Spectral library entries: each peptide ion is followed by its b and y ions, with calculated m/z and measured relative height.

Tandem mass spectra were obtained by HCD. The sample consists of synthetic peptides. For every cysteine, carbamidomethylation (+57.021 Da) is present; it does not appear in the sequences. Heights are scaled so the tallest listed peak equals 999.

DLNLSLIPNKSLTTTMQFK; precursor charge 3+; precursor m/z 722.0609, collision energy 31
147.113 165 y1
229.118 307 b2
294.181 94 y2
343.161 418 b3
422.240 46 y3
456.245 119 b4
543.277 72 b5
553.280 81 y4
592.821 55 y10++
649.842 65 y11++
654.328 60 y5
656.361 36 b6
698.369 999 y12++
754.911 265 y13++
769.445 36 b7
811.453 115 y14++
854.969 307 y15++
856.423 250 y7
866.498 43 b8
911.511 123 y16++
968.532 114 y17++
969.507 142 y8
1056.539 200 y9
1184.634 35 y10
1298.677 33 y11
1395.730 224 y12

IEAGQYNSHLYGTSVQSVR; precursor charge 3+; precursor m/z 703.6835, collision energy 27
175.119 25 y1
243.134 430 b2
274.187 6 y2
314.171 63 b3
361.219 20 y3
371.193 13 b4
489.278 36 y4
498.759 6 y9++
499.251 11 b5
500.728 24 b9++
557.270 14 b10++
588.346 21 y5
623.831 10 y11++
667.347 23 y12++
675.378 42 y6
724.368 54 y13++
776.426 15 y7
805.900 156 y14++
833.448 123 y8
869.929 36 y15++
898.440 256 y16++
933.958 999 y17++
996.511 113 y9
998.480 248 y18++
1109.595 43 y10
1246.654 15 y11
1333.686 10 y12

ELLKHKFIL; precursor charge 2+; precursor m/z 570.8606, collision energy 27
132.102 295 y1
243.134 398 b2
245.186 423 y2
448.771 311 b7++
505.313 999 b8++

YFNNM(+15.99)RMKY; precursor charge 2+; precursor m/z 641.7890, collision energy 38
182.081 416 y1
310.176 444 y2
311.139 593 b2
425.182 193 b3
486.723 114 y7++
539.225 164 b4
560.257 165 y8++
597.318 191 y4
744.353 264 y5
858.396 432 y6
972.439 999 y7
1119.507 264 y8

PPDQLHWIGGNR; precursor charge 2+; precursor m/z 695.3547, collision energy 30
175.119 153 y1
310.140 125 b3
403.205 142 y4
438.198 139 b4
516.289 175 y5
540.789 37 y9++
551.277 62 b10++
551.282 62 b5
598.302 139 y10++
646.828 999 y11++
688.341 162 b6
702.368 359 y6
839.427 395 y7
952.511 140 y8
1080.570 108 y9
1195.597 58 y10
1292.649 138 y11

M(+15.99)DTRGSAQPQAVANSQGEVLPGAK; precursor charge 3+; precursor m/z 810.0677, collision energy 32
147.113 67 y1
218.150 34 y2
275.171 74 y3
372.224 999 y4
480.714 26 b9++
485.308 173 y5
493.269 21 y10++
544.743 146 b10++
580.262 287 b11++
584.377 93 y6
629.796 116 b12++
665.314 59 b13++
713.419 34 y7
765.852 28 b15++
770.441 292 y8
898.499 96 y9
985.531 135 y10
1099.574 123 y11
1159.516 155 b11
1170.611 115 y12
1258.584 119 b12
1329.622 65 b13

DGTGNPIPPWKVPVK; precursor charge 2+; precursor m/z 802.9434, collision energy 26
147.113 100 y1
246.181 18 y2
274.103 23 b3
343.234 283 y3
442.302 29 y4
445.168 156 b5
475.795 64 y8++
542.221 56 b6
580.863 25 y10++
637.885 27 y11++
655.305 218 b7
666.395 26 y12++
716.919 52 y13++
745.430 181 y14++
752.357 20 b8
853.529 62 y7
950.582 999 y8
1063.666 19 y9
1160.719 305 y10
1262.653 145 b12

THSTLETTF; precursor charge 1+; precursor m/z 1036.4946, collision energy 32
239.114 999 b2
427.194 386 b4
540.278 511 b5
669.320 464 b6